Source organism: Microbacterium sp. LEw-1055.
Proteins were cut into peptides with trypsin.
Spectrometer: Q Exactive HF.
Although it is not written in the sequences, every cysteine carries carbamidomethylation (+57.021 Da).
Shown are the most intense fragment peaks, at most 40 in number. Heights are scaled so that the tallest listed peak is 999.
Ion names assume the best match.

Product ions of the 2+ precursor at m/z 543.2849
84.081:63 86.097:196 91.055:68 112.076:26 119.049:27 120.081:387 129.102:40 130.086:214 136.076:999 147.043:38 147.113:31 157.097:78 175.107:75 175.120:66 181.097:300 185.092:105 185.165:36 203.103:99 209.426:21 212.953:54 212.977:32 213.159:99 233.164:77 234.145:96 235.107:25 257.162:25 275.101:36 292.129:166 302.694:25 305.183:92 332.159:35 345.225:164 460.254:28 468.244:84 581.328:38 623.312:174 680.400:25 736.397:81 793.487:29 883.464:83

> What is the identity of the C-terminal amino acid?
R, arginine.

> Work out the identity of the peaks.
175.12: y1 +R | 345.23: y3 +AV | 460.25: y4 +D | 623.31: y5 +Y | 736.40: y6 +I | 883.46: y7 +F | 203.10: b2 +TT | 257.16: y2-NH3 | 185.09: b2-H2O | 332.16: b3-H2O | 175.11: a2 | 86.10: imm L/I | 120.08: imm F | 136.08: imm Y

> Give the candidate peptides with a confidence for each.
TTFIYDAVR
Certainty: 0.99
Likely co-fragmented peptide: YQLVIYASK [z=2] - 147.11: y1 | 234.15: y2 | 292.13: b2 | 305.18: y3 | 468.24: y4 | 581.33: y5 | 680.40: y6 | 793.49: y7